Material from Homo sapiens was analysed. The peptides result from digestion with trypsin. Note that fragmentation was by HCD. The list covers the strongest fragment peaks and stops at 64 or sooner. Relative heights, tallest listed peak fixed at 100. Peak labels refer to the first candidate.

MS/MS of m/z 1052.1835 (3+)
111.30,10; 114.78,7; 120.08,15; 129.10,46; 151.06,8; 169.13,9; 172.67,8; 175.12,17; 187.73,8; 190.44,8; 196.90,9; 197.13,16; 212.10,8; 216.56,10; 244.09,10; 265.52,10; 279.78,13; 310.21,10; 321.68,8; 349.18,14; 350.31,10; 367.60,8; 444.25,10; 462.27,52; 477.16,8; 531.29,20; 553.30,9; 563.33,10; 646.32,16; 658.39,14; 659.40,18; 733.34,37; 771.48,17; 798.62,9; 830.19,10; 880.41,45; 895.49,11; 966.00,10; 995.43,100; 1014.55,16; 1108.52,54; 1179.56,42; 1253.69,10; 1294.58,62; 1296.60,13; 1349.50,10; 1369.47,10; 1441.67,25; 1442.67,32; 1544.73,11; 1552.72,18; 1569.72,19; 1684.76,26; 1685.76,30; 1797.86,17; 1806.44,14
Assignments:
175.12  y1 +R
531.29  y4 +NEI
646.32  y5 +D
733.34  y6 +S
880.41  y7 +F
995.43  y8 +D
1108.52  y9 +I
1179.56  y10 +A
1294.58  y11 +D
1441.67  y12 +F
1569.72  y13 +Q
1684.76  y14 +D
1797.86  y15 +L
349.18  b3 +GYK
462.27  b4 +I
658.39  b6 +PV
771.48  b7 +I
1014.55  b9 +EN
1552.72  y13-17
169.13  int PV-28
197.13  int PV
244.09  int EN
553.30  int PVIEN
120.08  imm. F
1442.67  y12 M+1
1685.76  y14 M+1
Interpretation: GYKIPVIENLGATLDQFDAIDFSDNEIR as its M+1 isotope
Conf.: toss-up, 45%
Alternatives: GYKIPVIEN(deam)LGATLDQFDAIDFSDNEIR (long shot, 30%); GYKIPVIENLGATLDQ(deam)FDAIDFSDNEIR (long shot, 15%)